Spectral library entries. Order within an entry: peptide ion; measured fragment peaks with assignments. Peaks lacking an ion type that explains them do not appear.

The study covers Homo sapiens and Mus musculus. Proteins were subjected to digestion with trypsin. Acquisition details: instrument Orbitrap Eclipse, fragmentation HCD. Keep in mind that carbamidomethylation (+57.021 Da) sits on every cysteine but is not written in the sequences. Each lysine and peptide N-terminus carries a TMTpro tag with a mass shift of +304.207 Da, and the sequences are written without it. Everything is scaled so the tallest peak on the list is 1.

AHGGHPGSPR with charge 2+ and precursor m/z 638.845
175.119 = 0.39 <y1>
272.172 = 0.34 <y2>
376.251 = 0.54 <b1>
382.710 = 0.59 <b5(2+)>
513.278 = 1.00 <y5>
513.309 = 0.43 <b2>
736.419 = 0.47 <a5>
764.372 = 0.41 <y8>
764.419 = 0.45 <b5>
901.437 = 0.75 <y9>
Estimated probability: 98%

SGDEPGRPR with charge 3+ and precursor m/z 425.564
175.119 = 0.47 <y1>
255.145 = 0.34 <y2-17>
272.172 = 0.55 <y2>
283.164 = 0.29 <y5-17(2+)>
291.677 = 1.00 <y5(2+)>
305.214 = 0.10 <cleaved tag>
311.182 = 0.19 <internal PGR>
347.193 = 0.24 <y6-18(2+)>
356.198 = 0.31 <y6(2+)>
392.246 = 0.09 <b1>
449.268 = 0.20 <b2>
468.268 = 0.59 <y4-17>
485.295 = 0.09 <y4>
564.295 = 0.60 <b3>
565.321 = 0.60 <y5-17>
582.347 = 0.33 <y5>
694.362 = 0.16 <y6-17>
866.410 = 0.11 <y8-17>
Estimated probability: 99%

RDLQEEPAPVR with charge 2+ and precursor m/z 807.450
169.133 = 0.18 <internal PV-28>
175.119 = 0.58 <y1>
197.128 = 0.14 <internal PV>
354.213 = 0.35 <y3-17>
371.240 = 0.16 <y3>
538.288 = 0.22 <b6(2+)>
539.330 = 1.00 <y5>
559.315 = 0.14 <b2-17>
576.342 = 0.17 <b2>
586.815 = 0.21 <b7(2+)>
622.334 = 0.18 <b8(2+)>
668.372 = 0.20 <y6>
798.936 = 0.69 <precursor-17(2+)>
918.532 = 0.21 <a5>
929.499 = 0.11 <b5-17>
946.527 = 0.29 <b5>
1038.557 = 0.39 <y9>
1047.575 = 0.40 <a6>
1058.541 = 0.14 <b6-17>
1075.570 = 0.44 <b6>
1153.585 = 0.26 <y10>
1215.664 = 0.42 <a8>
1243.659 = 0.17 <b8>
Estimated probability: 99%

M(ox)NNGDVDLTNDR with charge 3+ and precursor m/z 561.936
158.092 = 0.09 <y1-17>
175.119 = 0.55 <y1>
273.119 = 0.08 <y2-17>
305.214 = 0.16 <cleaved tag>
404.189 = 0.16 <y3>
502.294 = 0.24 <b2-64>
505.236 = 0.48 <y4>
618.320 = 0.74 <y5>
715.337 = 0.09 <y6-18>
733.347 = 1.00 <y6>
832.415 = 0.25 <y7>
947.440 = 0.10 <y8>
1004.463 = 0.23 <y9>
Estimated probability: 99%

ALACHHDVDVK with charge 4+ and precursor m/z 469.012
253.093 = 0.21 <internal HD>
275.125 = 0.07 <internal HH>
298.097 = 0.08 <internal CH>
305.214 = 0.31 <cleaved tag>
348.257 = 0.14 <a1>
369.134 = 0.04 <internal ACH>
376.252 = 0.71 <b1>
390.152 = 0.07 <internal HHD>
429.234 = 0.04 <b5(2+)>
435.156 = 0.04 <internal CHH>
451.320 = 1.00 <y1>
461.340 = 0.04 <a2>
467.189 = 0.17 <internal HDVD>
489.335 = 0.38 <b2>
497.764 = 0.05 <b6(2+)>
550.183 = 0.07 <internal CHHD>
550.388 = 0.12 <y2>
555.277 = 0.38 <b7(2+)>
560.373 = 0.21 <b3>
662.325 = 0.09 <b9(2+)>
665.415 = 0.08 <y3>
692.408 = 0.09 <a4>
720.403 = 0.22 <b4>
829.466 = 0.08 <a5>
857.461 = 0.15 <b5>
Estimated probability: 99%

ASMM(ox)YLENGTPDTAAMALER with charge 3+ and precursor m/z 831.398
136.076 = 0.60 <immonium Y>
175.119 = 0.28 <y1>
213.087 = 0.13 <internal PD>
243.134 = 0.08 <internal LE>
296.124 = 0.08 <internal TPD-18>
314.135 = 0.13 <internal TPD>
376.252 = 0.21 <b1>
456.209 = 0.08 <internal PDTAA>
463.284 = 0.30 <b2>
488.283 = 0.12 <y4>
566.330 = 0.12 <a3>
576.314 = 0.08 <b3-18>
594.324 = 1.00 <b3>
619.323 = 0.13 <y5>
677.361 = 0.34 <b4-64>
690.360 = 0.18 <y6>
741.360 = 0.88 <b4>
761.397 = 0.15 <y7>
840.424 = 0.21 <b5-64>
862.445 = 0.52 <y8>
876.427 = 0.15 <a5>
904.422 = 0.42 <b5>
953.507 = 0.07 <b6-64>
977.471 = 0.17 <y9>
1017.505 = 0.07 <b6>
1074.524 = 0.97 <y10>
1232.592 = 0.12 <y12>
1346.635 = 0.08 <y13>
Estimated probability: 99%